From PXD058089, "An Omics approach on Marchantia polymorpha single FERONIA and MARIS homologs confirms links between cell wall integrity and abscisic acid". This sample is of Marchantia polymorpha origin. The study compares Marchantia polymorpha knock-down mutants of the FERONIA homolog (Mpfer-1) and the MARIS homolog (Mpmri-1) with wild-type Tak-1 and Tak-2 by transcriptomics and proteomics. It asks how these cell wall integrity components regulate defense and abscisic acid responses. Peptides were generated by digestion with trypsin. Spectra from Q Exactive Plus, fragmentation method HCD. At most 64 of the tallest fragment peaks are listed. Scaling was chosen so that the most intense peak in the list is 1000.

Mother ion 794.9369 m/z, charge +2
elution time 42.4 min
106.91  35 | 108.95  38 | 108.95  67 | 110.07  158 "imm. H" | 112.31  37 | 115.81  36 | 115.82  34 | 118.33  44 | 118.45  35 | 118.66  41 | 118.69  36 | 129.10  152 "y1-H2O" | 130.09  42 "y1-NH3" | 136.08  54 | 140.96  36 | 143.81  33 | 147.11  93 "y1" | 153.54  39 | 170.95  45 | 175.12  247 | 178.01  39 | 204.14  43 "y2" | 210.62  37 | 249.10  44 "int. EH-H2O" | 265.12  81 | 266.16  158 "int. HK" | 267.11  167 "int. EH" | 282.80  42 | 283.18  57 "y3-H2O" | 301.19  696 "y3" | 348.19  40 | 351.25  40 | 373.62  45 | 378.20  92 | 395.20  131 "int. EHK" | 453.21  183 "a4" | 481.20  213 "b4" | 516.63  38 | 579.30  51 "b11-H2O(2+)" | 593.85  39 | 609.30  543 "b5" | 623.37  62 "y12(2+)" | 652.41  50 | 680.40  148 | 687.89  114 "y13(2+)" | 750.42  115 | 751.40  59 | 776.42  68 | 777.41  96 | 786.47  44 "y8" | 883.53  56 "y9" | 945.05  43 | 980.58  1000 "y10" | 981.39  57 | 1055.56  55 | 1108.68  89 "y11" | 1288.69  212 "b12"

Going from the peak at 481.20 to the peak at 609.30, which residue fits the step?
That is a gap of 128.10, so it matches lysine (K) (residue mass 128.09).

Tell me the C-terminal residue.
Lysine, K.

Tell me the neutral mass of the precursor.
From (m/z − 1.00728) × 2 we get 1587.859 Da.

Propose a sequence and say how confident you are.
VDEHKPPGITTLPGK (99%)

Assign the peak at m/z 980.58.
The signal at m/z 980.58 is annotated y10: the last 10 residues (PPGITTLPGK), charge 1+.

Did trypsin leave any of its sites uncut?
No missed cleavages.

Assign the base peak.
It is y10 at m/z 980.58: the last 10 residues (PPGITTLPGK), charge 1+.